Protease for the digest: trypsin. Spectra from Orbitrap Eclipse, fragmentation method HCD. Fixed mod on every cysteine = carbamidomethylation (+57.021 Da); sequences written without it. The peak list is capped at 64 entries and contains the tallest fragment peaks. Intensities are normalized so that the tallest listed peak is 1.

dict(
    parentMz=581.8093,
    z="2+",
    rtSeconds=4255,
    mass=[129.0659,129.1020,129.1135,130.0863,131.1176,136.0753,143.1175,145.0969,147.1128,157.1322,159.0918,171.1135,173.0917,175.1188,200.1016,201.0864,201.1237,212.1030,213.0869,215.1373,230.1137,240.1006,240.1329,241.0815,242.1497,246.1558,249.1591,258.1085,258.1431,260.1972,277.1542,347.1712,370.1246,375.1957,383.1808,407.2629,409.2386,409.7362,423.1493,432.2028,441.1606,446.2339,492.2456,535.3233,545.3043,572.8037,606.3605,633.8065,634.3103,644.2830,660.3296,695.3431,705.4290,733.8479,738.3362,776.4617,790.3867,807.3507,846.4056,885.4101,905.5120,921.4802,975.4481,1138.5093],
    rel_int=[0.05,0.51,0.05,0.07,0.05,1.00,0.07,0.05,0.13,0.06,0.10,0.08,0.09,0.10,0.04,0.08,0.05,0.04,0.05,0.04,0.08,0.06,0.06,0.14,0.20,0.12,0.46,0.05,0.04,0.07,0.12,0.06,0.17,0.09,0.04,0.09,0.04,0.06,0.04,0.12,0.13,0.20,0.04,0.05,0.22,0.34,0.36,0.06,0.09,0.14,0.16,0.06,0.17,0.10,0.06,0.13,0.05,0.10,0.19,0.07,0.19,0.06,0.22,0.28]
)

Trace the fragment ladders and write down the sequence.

The 2+ precursor at m/z 581.8093 corresponds to a neutral mass of 1161.604 Da.

Reading from the C-terminal end, the y series starts at water plus a proton (19.018):
y1 147.1128: +128.0950 = K
y2 260.1972: +113.0844 = L/I
y3 407.2629: +147.0657 = F
y4 535.3233: +128.0604 = Q
y5 606.3605: +71.0372 = A
y6 705.4290: +99.0685 = V
y7 776.4617: +71.0327 = A
y8 905.5120: +129.0503 = E
Remainder from the last y ion to MH+: 257.10 = a gap (could be A + W, or C(+57.02) + P, or E + Q, in either order)

What the steps support is [257.10]EAVAQFLK; they leave the rest open. Mass does not tell L from I, so L stands for either.

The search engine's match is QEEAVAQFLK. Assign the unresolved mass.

257.10: QE, 257.101 by calculation
Whole peptide: calculated 1161.603 Da, measured 1161.604.

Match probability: 0.99
Assigned peaks: 129.1020 is y1-H2O; 130.0863 is y1-NH3; 147.1128 is y1; 230.1137 is a2; 240.1006 is b2-H2O; 241.0815 is b2-NH3; 242.1497 is internal-AVA; 258.1085 is b2; 260.1972 is y2; 347.1712 is internal-AQF; 370.1246 is b3-NH3; 407.2629 is y3; 441.1606 is b4-NH3; 535.3233 is y4; 572.8037 is parent-H2O²⁺; 606.3605 is y5; 705.4290 is y6; 738.3362 is b7-H2O; 776.4617 is y7; 885.4101 is b8-H2O; 905.5120 is y8